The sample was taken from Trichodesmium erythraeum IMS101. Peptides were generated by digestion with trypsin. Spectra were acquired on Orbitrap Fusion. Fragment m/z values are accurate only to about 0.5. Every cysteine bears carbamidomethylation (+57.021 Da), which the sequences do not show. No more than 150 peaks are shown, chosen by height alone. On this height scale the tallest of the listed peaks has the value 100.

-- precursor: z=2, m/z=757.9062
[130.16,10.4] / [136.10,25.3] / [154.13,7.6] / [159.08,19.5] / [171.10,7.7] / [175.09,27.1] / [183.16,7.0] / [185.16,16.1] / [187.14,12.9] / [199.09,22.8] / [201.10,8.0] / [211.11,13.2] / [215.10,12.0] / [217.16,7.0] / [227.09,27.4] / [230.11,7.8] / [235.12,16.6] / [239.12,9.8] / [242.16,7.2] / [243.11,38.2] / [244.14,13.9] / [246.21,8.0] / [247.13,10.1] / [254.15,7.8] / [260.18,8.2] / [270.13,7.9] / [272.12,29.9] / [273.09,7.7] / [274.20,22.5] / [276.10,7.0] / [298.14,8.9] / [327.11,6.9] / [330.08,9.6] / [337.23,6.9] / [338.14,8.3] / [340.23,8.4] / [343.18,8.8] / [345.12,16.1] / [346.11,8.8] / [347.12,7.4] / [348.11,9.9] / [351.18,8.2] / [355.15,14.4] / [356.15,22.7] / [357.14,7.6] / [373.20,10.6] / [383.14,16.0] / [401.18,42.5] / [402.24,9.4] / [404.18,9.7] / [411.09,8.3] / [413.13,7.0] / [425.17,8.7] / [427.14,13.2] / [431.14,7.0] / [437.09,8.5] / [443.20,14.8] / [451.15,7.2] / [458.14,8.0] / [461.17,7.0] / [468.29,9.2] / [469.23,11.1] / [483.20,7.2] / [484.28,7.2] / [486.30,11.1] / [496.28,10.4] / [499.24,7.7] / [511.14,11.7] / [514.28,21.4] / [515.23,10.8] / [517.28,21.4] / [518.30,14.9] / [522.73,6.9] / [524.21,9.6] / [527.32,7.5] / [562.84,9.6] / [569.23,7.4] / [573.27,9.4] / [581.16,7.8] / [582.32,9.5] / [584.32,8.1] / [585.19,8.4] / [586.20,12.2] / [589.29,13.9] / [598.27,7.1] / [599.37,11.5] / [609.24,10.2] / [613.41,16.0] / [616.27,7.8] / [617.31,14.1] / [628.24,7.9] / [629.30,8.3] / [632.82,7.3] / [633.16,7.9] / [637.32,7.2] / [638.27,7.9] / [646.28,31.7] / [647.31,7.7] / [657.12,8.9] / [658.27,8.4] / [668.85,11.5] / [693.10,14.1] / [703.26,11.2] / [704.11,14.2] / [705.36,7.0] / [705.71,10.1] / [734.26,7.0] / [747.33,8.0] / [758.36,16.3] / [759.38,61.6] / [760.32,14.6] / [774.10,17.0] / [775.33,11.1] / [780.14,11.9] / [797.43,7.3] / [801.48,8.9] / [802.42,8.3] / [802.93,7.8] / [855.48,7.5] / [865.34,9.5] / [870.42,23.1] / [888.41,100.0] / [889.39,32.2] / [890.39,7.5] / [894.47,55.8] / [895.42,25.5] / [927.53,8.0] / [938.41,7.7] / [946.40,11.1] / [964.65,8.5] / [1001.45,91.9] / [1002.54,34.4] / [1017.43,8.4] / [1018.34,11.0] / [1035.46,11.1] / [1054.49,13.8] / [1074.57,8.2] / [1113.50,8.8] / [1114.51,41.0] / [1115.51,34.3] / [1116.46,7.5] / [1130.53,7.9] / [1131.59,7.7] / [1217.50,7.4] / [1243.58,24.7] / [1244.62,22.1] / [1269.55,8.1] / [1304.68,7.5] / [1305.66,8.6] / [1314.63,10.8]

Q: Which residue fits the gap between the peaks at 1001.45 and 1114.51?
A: The interval measures 113.06 and matches leucine or isoleucine (L/I), residue mass 113.08.

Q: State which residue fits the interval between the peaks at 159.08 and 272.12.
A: The difference is 113.04, which corresponds to leucine or isoleucine (L/I), residue mass 113.08.

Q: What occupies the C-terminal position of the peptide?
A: R, arginine.

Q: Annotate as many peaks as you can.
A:
- 175.09: y_1
- 274.20: y_2
- 517.28: y_4
- 646.28: y_5
- 888.41: y_7
- 1001.45: y_8
- 1114.51: y_9
- 1243.58: y_10
- 159.08: b_2
- 272.12: b_3
- 401.18: b_4
- 514.28: b_5
- 499.24: y_4-18
- 628.24: y_5-18
- 629.30: y_5-17
- 870.42: y_7-18
- 254.15: b_3-18
- 383.14: b_4-18
- 496.28: b_5-18
- 373.20: a_4
- 486.30: a_5
- 402.24: b_4+i
- 647.31: y_5+i
- 889.39: y_7+i
- 1002.54: y_8+i
- 1115.51: y_9+i
- 1244.62: y_10+i

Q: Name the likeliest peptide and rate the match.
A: SALELIELENEVR (99%)